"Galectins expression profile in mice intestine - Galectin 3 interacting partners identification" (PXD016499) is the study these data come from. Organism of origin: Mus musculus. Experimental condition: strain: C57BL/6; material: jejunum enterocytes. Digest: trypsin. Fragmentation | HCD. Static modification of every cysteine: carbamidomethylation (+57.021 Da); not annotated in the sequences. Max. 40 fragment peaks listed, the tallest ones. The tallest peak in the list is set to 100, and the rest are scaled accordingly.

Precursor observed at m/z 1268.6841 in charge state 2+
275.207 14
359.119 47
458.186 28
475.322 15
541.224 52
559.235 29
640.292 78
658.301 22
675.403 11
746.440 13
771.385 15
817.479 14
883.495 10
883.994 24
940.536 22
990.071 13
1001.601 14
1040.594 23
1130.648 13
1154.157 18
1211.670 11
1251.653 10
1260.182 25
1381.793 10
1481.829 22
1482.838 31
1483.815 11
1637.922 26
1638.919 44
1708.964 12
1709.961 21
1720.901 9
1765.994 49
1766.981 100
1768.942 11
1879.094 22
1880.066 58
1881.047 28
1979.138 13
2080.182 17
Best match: DDQVTVIGAGVTLHEALAAAESLKK
Chance of being right: 99%
Competing matches: none
Modifications: none | Molecular formula: C110H186N30O38 | Share of listed intensity explained: 63% | Backbone bonds with an ion: 15 of 24 | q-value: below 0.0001 | Protein match: Transketolase (Tkt, P40142) | Location: 500-524 | Organism: Mus musculus | Observed mass: 2535.354 Da
Ion assignments:
275.207 → y2
359.119 → b3
458.186 → b4
475.322 → y4
541.224 → b5-H2O
559.235 → b5
640.292 → b6-H2O
658.301 → b6
675.403 → y6
746.440 → y7
771.385 → b7
817.479 → y8
883.495 → y18++
1001.601 → y10
1130.648 → y11
1251.653 → b13-H2O
1260.182 → p-NH3++
1481.829 → y14
1482.838 → y14 iso1
1637.922 → y16
1638.919 → y16 iso1
1708.964 → y17
1709.961 → y17 iso1
1765.994 → y18
1879.094 → y19